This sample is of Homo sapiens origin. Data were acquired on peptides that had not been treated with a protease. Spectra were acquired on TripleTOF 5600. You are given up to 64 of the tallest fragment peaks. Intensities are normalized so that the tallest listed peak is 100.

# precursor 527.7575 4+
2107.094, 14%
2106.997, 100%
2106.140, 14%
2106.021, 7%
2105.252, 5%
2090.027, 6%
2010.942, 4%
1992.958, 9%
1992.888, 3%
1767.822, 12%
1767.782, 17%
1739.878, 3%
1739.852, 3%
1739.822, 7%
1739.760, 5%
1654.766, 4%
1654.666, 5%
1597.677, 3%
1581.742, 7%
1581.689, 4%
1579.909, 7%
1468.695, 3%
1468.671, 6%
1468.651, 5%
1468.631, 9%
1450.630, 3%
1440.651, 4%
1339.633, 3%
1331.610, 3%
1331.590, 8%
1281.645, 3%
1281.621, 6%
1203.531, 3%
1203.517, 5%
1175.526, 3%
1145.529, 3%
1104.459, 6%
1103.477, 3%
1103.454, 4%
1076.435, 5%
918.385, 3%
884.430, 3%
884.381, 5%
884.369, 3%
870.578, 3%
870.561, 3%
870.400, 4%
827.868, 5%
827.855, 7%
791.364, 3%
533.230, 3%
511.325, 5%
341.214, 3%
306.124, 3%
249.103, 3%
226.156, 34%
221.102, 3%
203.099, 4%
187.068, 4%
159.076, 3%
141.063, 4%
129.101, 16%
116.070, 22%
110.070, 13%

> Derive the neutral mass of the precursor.
Take the m/z, subtract 1.00728, multiply what remains by 4, and you get 2107.001 Da.

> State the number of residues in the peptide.
A total of 18 residues.

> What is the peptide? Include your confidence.
- GEEQRYTCHVQHEGLPKP, probability 0.99

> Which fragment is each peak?
y1 (116.070) | y3 (341.214) | y5 (511.325) | b2 (187.068) | b9 (1104.459) | b10 (1203.517) | b11 (1331.590) | b12 (1468.631) | b13 (1597.677) | b13+++ (533.230) | b14 (1654.666) | b14++ (827.855) | b15 (1767.782) | b15++ (884.381) | b17 (1992.958) | y2-H2O (226.156) | b12-H2O (1450.630) | a2 (159.076) | a10 (1175.526) | a12 (1440.651) | imm. H (110.070)

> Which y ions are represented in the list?
y1, y3 and y5.

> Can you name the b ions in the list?
b2, b9, b10, b11, b12, b13, b14, b15 and b17.

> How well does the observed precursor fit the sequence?
With a calculated m/z of 527.7549, the error comes to +4.9 ppm.